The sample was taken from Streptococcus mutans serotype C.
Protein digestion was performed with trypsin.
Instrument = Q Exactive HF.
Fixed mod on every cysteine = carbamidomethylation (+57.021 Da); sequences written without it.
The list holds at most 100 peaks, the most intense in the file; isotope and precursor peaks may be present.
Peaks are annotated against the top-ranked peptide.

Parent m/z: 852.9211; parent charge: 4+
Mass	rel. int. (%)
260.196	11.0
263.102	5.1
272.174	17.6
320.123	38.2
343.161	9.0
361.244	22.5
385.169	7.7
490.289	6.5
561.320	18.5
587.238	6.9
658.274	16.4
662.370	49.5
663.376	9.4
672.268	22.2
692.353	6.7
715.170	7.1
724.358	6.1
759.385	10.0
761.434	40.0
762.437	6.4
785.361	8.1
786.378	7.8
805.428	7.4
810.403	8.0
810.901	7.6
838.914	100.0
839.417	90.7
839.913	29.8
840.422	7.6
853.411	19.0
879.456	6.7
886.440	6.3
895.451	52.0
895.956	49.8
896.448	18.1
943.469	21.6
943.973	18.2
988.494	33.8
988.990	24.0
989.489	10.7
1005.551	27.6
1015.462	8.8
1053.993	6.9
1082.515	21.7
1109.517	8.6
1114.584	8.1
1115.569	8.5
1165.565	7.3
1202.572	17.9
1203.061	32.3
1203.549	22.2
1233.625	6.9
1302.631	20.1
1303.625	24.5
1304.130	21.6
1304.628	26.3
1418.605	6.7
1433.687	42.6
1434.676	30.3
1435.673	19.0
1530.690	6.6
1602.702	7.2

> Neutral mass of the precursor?
It comes to 3407.655 Da, via (m/z − 1.00728) × 4.

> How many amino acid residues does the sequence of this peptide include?
It has 32 residues.

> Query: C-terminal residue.
That is lysine (K).

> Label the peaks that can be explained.
y2 260.196; y3 361.244; y4 490.289; y5 561.320; y6 662.370; y7 761.434; y9 1005.551; y16²⁺ 838.914; y18²⁺ 988.494; y19²⁺ 1053.993; y20²⁺ 1082.515; y24²⁺ 1303.625; b3 320.123; b11 1114.584; b13 1302.631; b14 1433.687; b15²⁺ 810.403; b17²⁺ 895.451; b23²⁺ 1202.572; b6-NH3 587.238; b7-NH3 658.274; b8-NH3 786.378; b17-H2O²⁺ 886.440; int(FD) 263.102; int(IGGD) 343.161; y6 isotope 663.376; y7 isotope 762.437; b15²⁺ isotope 810.901; y16²⁺ isotope 839.417; y16²⁺ 2nd isotope 839.913; y16²⁺ 3rd isotope 840.422; b17²⁺ isotope 895.956; y18²⁺ isotope 988.990; y18²⁺ 2nd isotope 989.489; y24²⁺ isotope 1304.130; y24²⁺ 2nd isotope 1304.628

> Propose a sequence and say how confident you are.
GFDLGNAKPITMGMWIGGDRDGNPFVTAETLK - very strong

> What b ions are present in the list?
b3, b11, b13, b14, b15, b17 and b23.

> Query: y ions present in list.
y2, y3, y4, y5, y6, y7, y9, y16, y18, y19, y20 and y24.

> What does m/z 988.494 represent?
m/z 988.494 is y18²⁺: the last 18 residues (WIGGDRDGNPFVTAETLK), charge 2+.